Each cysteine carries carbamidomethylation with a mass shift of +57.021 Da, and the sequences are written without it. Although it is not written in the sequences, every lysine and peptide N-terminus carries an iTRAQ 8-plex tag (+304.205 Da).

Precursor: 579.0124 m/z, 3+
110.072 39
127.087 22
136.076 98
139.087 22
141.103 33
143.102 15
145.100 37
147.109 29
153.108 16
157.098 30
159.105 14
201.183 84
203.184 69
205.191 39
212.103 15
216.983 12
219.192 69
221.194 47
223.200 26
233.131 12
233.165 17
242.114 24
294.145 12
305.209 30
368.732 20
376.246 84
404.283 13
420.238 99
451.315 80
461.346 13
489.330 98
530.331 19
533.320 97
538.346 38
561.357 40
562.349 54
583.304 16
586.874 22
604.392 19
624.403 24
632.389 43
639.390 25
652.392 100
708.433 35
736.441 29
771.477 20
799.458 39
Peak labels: 451.315 y1, 538.346 y2, 639.390 y3, 736.441 y4, 376.246 b1, 489.330 b2, 652.392 b3, 799.458 b4, 624.403 a3, 136.076 Y immonium, 305.209 whole tag
Assignment: ALYFISPTSK
Estimated probability: 99%
Mods: only the fixed ones | Molecular formula: C68[13C]14H131N17[15N]2O21 | Calculated monoisotopic mass: 1734.0177 Da | Mass error: -1.4 ppm | Backbone bonds with an ion: 8 of 9 | From protein: Syntaxin binding protein 3 (STXBP3, A0A452EAT9) | Precursor neutral mass: 1734.015 Da | Order not shown by the fragments: I5-S6

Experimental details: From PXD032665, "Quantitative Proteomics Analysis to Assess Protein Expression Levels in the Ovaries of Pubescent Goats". The sample was taken from Capra hircus. Sample conditions: strain: Anhui white goat; material: ovary; itraq mix: prepubertal and pubertal ovaries. Cleaved with trypsin. Mass spectrometer: Q Exactive HF.